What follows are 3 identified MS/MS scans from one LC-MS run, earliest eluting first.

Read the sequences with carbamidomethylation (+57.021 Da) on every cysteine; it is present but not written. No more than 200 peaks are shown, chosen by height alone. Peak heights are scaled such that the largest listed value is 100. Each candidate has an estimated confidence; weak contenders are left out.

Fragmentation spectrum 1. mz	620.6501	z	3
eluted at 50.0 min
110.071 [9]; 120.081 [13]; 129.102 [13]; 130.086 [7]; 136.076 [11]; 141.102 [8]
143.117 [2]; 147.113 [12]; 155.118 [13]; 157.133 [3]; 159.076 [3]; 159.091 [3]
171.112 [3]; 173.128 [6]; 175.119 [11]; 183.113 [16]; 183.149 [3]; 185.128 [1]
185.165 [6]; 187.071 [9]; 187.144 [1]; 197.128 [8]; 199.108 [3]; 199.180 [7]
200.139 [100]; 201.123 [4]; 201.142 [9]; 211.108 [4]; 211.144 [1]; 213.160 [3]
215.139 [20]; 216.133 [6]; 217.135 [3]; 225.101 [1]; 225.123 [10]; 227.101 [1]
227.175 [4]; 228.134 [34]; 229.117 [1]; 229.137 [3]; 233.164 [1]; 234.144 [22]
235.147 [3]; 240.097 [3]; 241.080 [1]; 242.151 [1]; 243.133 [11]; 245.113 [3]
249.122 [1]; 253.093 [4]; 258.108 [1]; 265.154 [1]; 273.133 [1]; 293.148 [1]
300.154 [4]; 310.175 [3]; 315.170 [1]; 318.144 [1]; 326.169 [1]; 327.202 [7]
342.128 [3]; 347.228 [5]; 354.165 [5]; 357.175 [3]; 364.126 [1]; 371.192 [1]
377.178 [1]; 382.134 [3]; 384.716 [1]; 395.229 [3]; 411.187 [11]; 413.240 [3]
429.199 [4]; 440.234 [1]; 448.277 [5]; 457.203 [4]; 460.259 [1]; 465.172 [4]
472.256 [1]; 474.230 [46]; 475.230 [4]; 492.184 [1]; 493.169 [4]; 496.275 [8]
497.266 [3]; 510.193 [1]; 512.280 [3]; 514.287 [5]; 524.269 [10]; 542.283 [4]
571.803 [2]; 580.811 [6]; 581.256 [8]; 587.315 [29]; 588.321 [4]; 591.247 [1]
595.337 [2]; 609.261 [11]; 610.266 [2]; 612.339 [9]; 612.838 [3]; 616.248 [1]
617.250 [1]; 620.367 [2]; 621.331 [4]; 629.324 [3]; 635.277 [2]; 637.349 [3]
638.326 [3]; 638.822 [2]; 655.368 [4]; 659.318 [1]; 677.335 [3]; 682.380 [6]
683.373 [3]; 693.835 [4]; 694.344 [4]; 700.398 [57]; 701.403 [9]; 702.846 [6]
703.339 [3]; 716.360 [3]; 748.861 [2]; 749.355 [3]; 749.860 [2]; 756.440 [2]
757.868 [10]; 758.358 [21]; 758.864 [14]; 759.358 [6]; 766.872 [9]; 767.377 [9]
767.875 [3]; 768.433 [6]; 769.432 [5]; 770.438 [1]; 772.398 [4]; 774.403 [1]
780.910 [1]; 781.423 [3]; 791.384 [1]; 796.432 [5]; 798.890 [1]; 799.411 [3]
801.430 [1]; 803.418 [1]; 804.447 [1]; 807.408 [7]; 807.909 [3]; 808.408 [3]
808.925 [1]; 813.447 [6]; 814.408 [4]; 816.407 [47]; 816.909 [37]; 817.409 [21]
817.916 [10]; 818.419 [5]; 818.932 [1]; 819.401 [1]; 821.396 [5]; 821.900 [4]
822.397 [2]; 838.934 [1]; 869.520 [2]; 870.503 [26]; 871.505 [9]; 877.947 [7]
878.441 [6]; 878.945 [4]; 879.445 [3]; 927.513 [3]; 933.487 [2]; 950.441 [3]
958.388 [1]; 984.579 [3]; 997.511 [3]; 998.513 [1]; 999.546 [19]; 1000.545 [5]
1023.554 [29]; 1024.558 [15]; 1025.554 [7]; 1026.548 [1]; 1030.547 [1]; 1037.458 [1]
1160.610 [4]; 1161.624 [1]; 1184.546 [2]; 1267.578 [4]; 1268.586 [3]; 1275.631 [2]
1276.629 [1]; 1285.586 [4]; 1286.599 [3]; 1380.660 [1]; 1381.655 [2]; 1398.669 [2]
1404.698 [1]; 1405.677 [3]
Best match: NIVQEDHPIMSFTISK at M+1
Reliability: 90%
Other contenders: none
PTMs: none
Cleavages seen: 11 of 15
Protein match: WD repeat-containing protein 26 (WDR26, Q9H7D7)
Peaks accounted for: immonium H (110.071), immonium F (120.081), y1-H2O (129.102), y1-NH3 (130.086), y1 (147.113), int(IS-CO) (173.128), int(IS-H2O) (183.113), int(PI-CO) (183.149), int(IV-CO) (185.165), int(TI-CO) (187.144), int(TI-H2O) (197.128), a2 (200.139), int(IS) (201.123), a2 isotope (201.142), b2-NH3 (211.108), int(PI) (211.144), int(IV) (213.160), int(TI) (215.139), y2-H2O (216.133), b2 (228.134), b2 isotope (229.137), y2 (234.144), y2 isotope (235.147), int(QE-H2O) (240.097), int(FT) (249.122), int(DH) (253.093), int(QE) (258.108), b3-NH3 (310.175), b3 (327.202), y3 (347.228), int(VQE) (357.175), int(EDH-H2O) (364.126), int(EDH) (382.134), y4 (448.277), int(QEDH) (510.193), y9(2+) (512.280), y10-H2O(2+) (571.803), y10(2+) (580.811), y11-H2O(2+) (629.324), y11(2+) (638.326), y11(2+) isotope (638.822), int(PIMSFT) (677.335), y6 (682.380), y12-H2O(2+) (693.835), y12(2+) (702.846), y13-H2O(2+) (757.868), y13-NH3(2+) (758.358), y13-NH3(2+) isotope (758.864), y13(2+) (766.872), y13(2+) isotope (767.377), y13(2+) 2nd isotope (767.875), y14-H2O(2+) (807.408), y14-H2O(2+) isotope (807.909), y14-H2O(2+) 2nd isotope (808.408), y14(2+) (816.407), y14(2+) isotope (816.909), y14(2+) 2nd isotope (817.409), y14(2+) 3rd isotope (817.916), y9 (1023.554), y9 isotope (1024.558), y9 2nd isotope (1025.554), y10 (1160.610), y11 (1275.631), y11 isotope (1276.629)

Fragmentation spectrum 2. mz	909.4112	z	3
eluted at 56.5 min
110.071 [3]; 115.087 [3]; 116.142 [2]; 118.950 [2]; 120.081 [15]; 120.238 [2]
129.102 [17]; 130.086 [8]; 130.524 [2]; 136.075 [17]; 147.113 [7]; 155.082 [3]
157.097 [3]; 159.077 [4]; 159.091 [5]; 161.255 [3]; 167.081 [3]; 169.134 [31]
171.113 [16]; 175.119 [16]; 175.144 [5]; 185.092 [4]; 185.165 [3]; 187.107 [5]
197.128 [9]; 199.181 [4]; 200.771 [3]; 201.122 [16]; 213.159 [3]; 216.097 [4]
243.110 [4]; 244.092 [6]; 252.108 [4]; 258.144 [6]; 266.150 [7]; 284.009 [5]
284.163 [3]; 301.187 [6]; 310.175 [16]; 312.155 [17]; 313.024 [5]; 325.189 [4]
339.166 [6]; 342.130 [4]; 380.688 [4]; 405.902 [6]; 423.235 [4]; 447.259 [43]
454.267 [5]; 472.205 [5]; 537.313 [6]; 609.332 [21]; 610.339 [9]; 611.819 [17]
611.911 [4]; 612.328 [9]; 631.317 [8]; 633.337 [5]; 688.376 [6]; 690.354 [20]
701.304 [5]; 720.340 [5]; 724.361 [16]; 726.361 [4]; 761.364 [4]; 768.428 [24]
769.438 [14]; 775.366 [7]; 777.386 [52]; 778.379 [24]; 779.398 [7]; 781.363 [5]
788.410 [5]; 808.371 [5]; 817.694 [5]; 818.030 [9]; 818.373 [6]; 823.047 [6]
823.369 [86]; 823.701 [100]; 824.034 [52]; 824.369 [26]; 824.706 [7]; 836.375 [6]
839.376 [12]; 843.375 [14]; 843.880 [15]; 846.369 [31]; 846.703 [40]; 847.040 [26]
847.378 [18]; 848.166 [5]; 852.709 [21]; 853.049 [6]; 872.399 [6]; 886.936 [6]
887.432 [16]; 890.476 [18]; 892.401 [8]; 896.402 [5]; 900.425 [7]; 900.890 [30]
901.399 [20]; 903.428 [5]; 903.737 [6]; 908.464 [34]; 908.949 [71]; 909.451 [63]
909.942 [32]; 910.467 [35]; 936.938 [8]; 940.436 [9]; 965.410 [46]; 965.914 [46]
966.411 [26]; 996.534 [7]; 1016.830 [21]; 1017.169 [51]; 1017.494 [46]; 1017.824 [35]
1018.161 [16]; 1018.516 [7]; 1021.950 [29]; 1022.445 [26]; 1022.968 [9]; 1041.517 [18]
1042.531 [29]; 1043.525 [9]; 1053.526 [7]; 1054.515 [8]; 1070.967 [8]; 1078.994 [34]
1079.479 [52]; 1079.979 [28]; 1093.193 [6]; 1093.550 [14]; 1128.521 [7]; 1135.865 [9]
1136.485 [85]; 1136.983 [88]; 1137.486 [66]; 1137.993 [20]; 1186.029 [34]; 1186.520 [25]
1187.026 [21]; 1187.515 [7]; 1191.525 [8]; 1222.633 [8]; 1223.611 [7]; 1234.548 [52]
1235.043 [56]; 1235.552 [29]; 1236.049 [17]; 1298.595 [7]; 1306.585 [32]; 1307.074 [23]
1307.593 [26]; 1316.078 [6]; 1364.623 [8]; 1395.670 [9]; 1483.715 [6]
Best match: LGSPVDNLEDMDRDDLTDDSVFTR at M+1
Reliability: 90%
Other contenders: none
PTMs: none
Cleavages seen: 16 of 23
Protein match: Zinc finger protein 318 (ZNF318, Q5VUA4)
Peaks accounted for: immonium F (120.081), b2 (171.113), y1 (175.119), b3 (258.144), int(PVD) (312.155), y3 (423.235), b5 (454.267), int(DNLE) (472.205), y5 (609.332), y5 isotope (610.339), y12(2+) (720.340), y6 (724.361), b8-NH3 (779.398), y21(3+) (823.369), y21(3+) isotope (823.701), y21(3+) 2nd isotope (824.034), y21(3+) 3rd isotope (824.369), y14(2+) (843.375), y14(2+) isotope (843.880), y15(2+) (900.890), y15(2+) isotope (901.399), y8 (940.436), y16(2+) (965.410), y16(2+) isotope (965.914), y16(2+) 2nd isotope (966.411), y17(2+) (1021.950), y17(2+) isotope (1022.445), y9 (1053.526), y19(2+) (1136.485), y19(2+) isotope (1136.983), y19(2+) 2nd isotope (1137.486), y19(2+) 3rd isotope (1137.993), y20(2+) (1186.029), y21(2+) (1234.548), y21(2+) isotope (1235.043), y21(2+) 2nd isotope (1235.552), y21(2+) 3rd isotope (1236.049), y23(2+) (1306.585)

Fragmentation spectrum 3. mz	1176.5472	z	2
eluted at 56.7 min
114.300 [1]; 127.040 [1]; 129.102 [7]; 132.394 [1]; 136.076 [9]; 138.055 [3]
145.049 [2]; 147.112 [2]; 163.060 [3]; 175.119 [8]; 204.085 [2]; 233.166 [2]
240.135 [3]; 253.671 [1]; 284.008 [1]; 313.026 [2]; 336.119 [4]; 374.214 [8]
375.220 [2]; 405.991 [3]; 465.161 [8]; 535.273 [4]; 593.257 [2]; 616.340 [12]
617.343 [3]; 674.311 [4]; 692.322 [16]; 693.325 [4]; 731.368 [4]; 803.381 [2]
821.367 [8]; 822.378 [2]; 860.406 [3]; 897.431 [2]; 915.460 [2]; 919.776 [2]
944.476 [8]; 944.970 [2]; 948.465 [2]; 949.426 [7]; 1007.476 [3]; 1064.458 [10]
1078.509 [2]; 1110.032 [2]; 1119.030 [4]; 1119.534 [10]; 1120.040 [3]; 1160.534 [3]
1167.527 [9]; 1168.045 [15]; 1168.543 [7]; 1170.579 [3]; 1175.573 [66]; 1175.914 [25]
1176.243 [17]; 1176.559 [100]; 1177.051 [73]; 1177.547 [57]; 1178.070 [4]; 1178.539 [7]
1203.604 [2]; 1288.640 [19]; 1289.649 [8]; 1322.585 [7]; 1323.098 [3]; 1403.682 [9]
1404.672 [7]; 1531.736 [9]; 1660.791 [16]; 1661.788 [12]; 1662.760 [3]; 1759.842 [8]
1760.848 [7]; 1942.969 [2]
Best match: DGYEKVEQDLPAFEDLEGAAR
Reliability: 99%
Other contenders: none
PTMs: none
Error: -5.1 ppm
Cleavages seen: 15 of 20
Protein match: Prolyl 4-hydroxylase subunit alpha-3 (P4HA3, Q7Z4N8)
Peaks accounted for: immonium Y (136.076), y1 (175.119), b3 (336.119), y4 (374.214), y4 isotope (375.220), b4 (465.161), b5 (593.257), y6 (616.340), y6 isotope (617.343), b6-H2O (674.311), b6 (692.322), b6 isotope (693.325), y7 (731.368), b7 (821.367), y8 (860.406), y17(2+) (944.476), y17(2+) isotope (944.970), b8 (949.426), y9 (1007.476), b9 (1064.458), y10 (1078.509), y20-H2O(2+) (1110.032), y20(2+) (1119.030), precursor-NH3(2+) (1168.045), precursor-NH3(2+) isotope (1168.543), precursor(2+) (1176.559), precursor(2+) isotope (1177.051), precursor(2+) 2nd isotope (1177.547), y12 (1288.640), y12 isotope (1289.649), y13 (1403.682), y14 (1531.736), y15 (1660.791), y15 isotope (1661.788), y16 (1759.842), y16 isotope (1760.848)

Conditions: The sample is from Homo sapiens. Proteins were digested with trypsin. These are HCD spectra.